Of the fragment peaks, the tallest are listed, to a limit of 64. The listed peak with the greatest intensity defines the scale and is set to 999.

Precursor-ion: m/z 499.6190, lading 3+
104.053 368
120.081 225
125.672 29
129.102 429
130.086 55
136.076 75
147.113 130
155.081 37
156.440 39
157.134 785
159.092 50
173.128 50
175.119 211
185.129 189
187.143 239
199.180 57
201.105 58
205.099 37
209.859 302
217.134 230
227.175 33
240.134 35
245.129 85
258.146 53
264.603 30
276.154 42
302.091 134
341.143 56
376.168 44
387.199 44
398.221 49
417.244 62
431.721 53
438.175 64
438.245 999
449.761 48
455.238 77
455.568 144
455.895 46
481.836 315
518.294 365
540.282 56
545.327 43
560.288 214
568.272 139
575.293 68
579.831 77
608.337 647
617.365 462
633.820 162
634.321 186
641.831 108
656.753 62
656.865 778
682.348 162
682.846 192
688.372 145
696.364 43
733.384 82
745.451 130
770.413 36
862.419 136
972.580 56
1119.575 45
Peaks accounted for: 175.119: y1, 417.244: y3, 518.294: y4, 617.365: y5, 745.451: y6, 972.580: y8, 579.831: y10²⁺, 608.337: y11²⁺, 656.865: y12²⁺, 438.245: y12³⁺, 185.129: b2, 157.134: a2, 341.143: PGGE internal, 568.272: PGGENL internal
Matches:
* AIPGGENLKVTLER, 99%
Elemental formula: C65H113N19O21 | Precursor mass error: -0.4 ppm | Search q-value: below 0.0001 | Precursor neutral mass: 1495.835 Da | Stretches of unproven order: A1-I2, G5-E6, N7-L8, L12-E13

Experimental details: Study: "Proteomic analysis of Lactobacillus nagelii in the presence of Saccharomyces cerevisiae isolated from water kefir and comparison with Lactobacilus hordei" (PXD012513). Recorded for this sample: organism: Liquorilactobacillus hordei; strain: TMW 1.1822; material: whole culture cells; treatment: none (single culture); time: 10 hour; medium: water kefir medium. Peptides were produced with trypsin as the protease. Measured on Q Exactive HF (HCD).